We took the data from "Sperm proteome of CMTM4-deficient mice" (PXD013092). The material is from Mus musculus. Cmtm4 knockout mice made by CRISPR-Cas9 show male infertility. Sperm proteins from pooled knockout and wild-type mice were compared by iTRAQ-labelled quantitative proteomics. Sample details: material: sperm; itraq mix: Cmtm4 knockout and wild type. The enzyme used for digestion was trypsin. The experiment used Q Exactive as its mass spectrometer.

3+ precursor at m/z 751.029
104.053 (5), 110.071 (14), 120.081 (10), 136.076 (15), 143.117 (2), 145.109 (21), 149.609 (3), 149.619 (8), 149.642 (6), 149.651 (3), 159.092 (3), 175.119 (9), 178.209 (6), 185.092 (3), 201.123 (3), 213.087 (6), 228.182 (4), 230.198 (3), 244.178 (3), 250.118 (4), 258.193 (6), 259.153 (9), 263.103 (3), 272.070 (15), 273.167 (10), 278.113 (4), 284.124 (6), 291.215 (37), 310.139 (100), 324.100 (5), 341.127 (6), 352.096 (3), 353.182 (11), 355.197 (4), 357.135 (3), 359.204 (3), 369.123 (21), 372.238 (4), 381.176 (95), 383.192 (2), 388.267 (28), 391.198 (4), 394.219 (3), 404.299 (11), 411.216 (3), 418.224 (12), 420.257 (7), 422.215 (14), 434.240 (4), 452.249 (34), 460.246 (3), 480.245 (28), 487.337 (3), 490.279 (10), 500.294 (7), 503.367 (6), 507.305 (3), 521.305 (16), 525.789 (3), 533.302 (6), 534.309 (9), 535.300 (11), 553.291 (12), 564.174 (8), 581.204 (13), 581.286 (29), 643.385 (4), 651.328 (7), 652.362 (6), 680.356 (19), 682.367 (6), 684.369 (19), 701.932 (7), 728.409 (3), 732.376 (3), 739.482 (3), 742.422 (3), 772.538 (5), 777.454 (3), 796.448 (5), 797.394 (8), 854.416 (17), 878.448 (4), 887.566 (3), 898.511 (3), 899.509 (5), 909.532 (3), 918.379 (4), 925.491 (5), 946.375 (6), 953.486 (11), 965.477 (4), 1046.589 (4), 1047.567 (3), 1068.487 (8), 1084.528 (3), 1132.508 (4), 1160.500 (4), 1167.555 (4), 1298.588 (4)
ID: [iTRAQ4plex]-NYIFDGVMVCSGHYTEK[iTRAQ4plex], probability 99%
Mods: an iTRAQ 4-plex tag on the N-terminus and an iTRAQ 4-plex tag on K17
Backbone bonds with an ion: 16 of 16
From protein: Flavin-containing monooxygenase (Gm4846, B2RWH8)
Protein's organism: Mus musculus
Observed mass: 2250.065 Da
Peak annotations:
- Imm-M, 104.053
- Imm-H, 110.071
- Imm-F, 120.081
- Imm-Y, 136.076
- cleaved tag, 145.109
- b1, 259.153
- y1, 291.215
- a2, 394.219
- y5++, 411.216
- y2, 420.257
- b2, 422.215
- a3, 507.305
- y3, 521.305
- b3, 535.300
- b4, 682.367
- y4, 684.369
- b5, 797.394
- b6, 854.416
- y6, 878.448
- a7, 925.491
- b7, 953.486
- y7, 965.477
- y8, 1068.487
- b8, 1084.528
- y9, 1167.555
- y10, 1298.588